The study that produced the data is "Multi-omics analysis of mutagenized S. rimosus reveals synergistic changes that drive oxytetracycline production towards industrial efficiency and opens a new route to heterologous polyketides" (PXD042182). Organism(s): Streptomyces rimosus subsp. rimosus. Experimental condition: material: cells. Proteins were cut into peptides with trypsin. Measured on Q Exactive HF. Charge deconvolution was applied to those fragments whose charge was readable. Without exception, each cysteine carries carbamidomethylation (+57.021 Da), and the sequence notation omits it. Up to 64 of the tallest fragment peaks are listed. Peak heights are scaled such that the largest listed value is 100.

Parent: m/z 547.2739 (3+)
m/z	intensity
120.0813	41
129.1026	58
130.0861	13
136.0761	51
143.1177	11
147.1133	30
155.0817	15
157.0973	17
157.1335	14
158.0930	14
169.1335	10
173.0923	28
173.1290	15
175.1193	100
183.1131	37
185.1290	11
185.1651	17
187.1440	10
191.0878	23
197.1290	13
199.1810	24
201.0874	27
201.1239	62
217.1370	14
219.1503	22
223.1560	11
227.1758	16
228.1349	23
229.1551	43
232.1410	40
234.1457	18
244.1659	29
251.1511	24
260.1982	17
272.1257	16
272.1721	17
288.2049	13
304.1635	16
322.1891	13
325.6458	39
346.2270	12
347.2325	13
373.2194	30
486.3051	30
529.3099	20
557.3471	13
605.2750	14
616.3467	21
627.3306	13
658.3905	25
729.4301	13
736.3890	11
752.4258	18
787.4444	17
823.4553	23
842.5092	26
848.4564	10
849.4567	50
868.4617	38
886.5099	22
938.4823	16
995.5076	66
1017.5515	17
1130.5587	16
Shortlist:
- EVADAHMVETALTPR - 99%
Formula: C69H114N20O24S
Error: -2.2 ppm
Matched intensity: 23%
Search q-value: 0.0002
Precursor neutral mass: 1638.800 Da
Ions assigned: y1 175.1193 | y2 272.1721 | y3 373.2194 | y4 486.3051 | y5 557.3471 | y6 658.3905 | y7 787.4444 | y8 886.5099 | y9 1017.5515 | y1-NH3 158.0930 | b6-H2O 605.2750 | a2 201.1239